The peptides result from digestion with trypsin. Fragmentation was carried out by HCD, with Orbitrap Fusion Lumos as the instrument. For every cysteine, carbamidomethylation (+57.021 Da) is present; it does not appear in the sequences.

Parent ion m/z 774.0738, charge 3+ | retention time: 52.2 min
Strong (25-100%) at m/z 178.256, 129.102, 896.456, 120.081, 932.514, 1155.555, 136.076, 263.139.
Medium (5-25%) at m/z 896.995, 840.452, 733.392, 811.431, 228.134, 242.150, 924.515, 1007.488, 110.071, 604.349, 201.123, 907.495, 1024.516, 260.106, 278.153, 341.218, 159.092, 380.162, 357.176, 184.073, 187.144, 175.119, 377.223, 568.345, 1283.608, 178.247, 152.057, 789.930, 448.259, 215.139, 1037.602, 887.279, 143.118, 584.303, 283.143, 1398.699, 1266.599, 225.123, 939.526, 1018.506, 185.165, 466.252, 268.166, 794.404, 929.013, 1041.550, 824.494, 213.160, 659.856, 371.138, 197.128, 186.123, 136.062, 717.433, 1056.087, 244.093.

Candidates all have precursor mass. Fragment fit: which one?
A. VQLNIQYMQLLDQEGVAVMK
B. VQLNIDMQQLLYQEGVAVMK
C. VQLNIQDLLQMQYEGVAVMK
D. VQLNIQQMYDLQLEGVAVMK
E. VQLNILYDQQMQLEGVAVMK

C = VQLNIQDLLQMQYEGVAVMK. Looking at matched b and y ions, we get 8 for A, 9 for B, 15 for C, 8 for D and 8 for E.

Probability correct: 0.99
Fragment annotation: 129.102 y1-H2O, 136.076 imm Y, 228.134 b2, 278.153 y2, 341.218 b3, 357.176 internal IQD, 377.223 y3, 448.259 y4, 568.345 b5, 604.349 y6, 733.392 y7, 794.404 b7-NH3, 811.431 b7, 896.456 y8, 907.495 b8-NH3, 924.515 b8, 1007.488 y9-NH3, 1024.516 y9, 1037.602 b9, 1155.555 y10, 1283.608 y11